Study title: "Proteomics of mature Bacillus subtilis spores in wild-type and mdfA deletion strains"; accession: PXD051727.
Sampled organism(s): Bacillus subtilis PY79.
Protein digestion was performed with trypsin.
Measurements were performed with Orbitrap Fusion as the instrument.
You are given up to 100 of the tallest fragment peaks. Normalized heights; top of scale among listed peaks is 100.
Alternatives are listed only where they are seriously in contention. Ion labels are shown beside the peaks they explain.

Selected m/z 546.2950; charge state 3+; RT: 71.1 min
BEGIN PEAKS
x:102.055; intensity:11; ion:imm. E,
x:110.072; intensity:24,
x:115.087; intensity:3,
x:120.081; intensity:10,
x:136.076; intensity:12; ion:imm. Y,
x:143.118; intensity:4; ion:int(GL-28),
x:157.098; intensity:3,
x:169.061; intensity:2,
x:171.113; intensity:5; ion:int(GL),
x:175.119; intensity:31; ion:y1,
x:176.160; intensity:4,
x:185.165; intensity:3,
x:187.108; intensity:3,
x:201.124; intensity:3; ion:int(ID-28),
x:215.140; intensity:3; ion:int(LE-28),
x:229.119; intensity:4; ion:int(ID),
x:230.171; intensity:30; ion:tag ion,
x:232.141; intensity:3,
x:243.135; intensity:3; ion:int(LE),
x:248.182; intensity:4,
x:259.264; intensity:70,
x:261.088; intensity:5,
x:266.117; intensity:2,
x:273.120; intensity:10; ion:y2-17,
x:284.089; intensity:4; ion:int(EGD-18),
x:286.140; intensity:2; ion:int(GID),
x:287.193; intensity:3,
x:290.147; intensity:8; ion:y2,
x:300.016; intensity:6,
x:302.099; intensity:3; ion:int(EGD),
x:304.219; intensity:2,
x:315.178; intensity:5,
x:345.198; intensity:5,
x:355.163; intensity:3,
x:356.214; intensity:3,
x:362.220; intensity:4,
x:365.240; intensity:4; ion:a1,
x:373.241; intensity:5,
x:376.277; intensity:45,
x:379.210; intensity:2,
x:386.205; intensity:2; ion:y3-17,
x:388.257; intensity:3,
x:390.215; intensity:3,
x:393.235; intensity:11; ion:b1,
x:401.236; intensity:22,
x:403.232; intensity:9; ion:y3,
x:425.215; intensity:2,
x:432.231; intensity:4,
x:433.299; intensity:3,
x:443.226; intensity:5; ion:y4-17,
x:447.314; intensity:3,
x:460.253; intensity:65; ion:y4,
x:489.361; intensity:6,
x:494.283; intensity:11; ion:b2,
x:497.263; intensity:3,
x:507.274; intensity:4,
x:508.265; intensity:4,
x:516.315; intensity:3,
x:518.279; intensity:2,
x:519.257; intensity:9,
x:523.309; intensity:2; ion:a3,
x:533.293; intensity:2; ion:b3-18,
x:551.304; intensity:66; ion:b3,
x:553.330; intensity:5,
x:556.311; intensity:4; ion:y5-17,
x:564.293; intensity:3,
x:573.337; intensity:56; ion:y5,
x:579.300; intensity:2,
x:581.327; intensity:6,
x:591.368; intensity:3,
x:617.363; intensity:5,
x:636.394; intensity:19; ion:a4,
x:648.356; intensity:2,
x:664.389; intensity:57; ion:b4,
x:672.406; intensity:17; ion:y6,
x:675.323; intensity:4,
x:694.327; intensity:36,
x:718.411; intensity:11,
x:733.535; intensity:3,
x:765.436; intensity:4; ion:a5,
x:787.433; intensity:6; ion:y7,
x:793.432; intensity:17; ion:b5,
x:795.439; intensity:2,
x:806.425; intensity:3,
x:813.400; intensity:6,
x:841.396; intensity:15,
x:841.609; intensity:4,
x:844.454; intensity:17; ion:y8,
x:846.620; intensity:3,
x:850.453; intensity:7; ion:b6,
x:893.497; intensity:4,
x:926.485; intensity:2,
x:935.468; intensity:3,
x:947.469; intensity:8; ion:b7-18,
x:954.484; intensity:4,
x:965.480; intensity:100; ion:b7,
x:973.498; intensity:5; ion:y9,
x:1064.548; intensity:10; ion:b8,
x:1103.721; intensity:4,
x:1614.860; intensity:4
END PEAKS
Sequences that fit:
1. [+229.1629]-YTGLEGDVLGIDR	very strong
Modified residues: a TMT 6/10/11-plex tag on the N-terminus | Theoretical neutral mass: 1635.8671 Da | Precursor mass error: -2.4 ppm | Share of listed intensity explained: 60% | Bonds covered: 12 of 12 | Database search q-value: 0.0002 | Protein: Transketolase (tkt, P45694) | Protein's organism: Bacillus subtilis | Residues whose order the peaks leave open: none